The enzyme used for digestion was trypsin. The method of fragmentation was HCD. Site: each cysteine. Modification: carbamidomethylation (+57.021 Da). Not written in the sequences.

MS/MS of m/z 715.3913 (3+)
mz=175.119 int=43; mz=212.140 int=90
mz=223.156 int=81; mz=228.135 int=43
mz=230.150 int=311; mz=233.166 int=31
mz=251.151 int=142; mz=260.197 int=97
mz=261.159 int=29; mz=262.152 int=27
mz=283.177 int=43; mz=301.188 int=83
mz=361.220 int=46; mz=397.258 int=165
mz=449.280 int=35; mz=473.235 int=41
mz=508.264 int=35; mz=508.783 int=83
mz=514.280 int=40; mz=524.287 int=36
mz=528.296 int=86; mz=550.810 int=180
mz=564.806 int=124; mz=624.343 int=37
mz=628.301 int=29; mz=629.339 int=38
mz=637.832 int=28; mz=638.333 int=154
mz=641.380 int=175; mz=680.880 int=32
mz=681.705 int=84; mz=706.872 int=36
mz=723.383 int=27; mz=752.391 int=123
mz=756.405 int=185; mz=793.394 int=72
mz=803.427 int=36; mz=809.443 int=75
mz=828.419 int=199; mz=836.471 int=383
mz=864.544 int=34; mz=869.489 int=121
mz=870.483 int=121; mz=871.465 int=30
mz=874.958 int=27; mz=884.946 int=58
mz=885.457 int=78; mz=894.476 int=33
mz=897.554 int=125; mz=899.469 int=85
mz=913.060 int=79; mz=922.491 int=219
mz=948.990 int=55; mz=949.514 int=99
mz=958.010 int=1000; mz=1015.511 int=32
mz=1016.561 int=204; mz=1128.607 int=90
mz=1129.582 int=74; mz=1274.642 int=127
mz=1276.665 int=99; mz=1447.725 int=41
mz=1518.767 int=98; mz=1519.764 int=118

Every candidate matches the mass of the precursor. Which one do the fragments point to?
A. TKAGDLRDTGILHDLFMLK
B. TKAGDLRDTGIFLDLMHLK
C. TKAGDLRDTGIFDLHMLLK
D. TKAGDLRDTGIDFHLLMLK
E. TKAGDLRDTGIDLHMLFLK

Option B.

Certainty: confident, 99%
Fragment matches:
b2-H2O: 212.140
internal HL-CO: 223.156
b2: 230.150
internal IF-CO: 233.166
internal HL: 251.151
y2: 260.197
internal IF: 261.159
b3-H2O: 283.177
b3: 301.188
y3: 397.258
b5: 473.235
b10 2+: 508.264
y8 2+: 508.783
y4: 528.296
b11 2+: 564.806
b12-H2O 2+: 629.339
b12 2+: 638.333
y5: 641.380
y18 3+: 681.705
b14 2+: 752.391
y6: 756.405
y14 2+: 836.471
y7: 869.489
y15-NH3 2+: 885.457
y16 2+: 922.491
y17-H2O 2+: 948.990
y17 2+: 958.010
b10: 1015.511
y8: 1016.561
b11: 1128.607